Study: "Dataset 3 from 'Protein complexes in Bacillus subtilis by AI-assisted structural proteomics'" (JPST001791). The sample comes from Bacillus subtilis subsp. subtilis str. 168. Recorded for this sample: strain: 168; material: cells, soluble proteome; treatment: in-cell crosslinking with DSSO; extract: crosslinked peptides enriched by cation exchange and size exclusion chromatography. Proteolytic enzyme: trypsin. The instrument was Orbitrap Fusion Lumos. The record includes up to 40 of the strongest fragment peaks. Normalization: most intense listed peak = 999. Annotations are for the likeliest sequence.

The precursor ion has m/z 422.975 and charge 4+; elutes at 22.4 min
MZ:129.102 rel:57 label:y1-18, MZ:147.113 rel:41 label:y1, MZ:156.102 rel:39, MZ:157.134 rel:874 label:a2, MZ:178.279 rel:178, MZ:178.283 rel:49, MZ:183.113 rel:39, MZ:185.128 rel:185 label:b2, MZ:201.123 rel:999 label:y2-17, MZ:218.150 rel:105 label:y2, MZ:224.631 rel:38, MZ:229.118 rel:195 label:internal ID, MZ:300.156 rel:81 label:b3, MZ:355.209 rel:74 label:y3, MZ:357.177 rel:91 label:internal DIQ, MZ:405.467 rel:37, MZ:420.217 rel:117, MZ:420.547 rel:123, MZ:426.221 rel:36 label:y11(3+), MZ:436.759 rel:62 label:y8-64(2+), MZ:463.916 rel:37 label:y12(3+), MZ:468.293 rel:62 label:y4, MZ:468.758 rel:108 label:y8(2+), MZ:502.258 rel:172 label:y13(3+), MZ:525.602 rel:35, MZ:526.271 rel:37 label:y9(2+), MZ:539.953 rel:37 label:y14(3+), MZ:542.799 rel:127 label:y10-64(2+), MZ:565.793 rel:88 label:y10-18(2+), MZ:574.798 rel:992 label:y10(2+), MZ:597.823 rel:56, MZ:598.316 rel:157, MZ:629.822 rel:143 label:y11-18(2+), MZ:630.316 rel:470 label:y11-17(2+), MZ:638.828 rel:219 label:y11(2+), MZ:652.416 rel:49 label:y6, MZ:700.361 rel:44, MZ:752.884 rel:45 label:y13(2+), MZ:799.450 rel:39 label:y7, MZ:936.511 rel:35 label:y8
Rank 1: AIDIQPDHM(ox)LALHAK [very high]
Modifications: oxidation on M9 | Chemical formula: C74H121N21O22S | Calculated mass: 1687.8716 Da | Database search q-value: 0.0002 | Observed mass: 1687.871 Da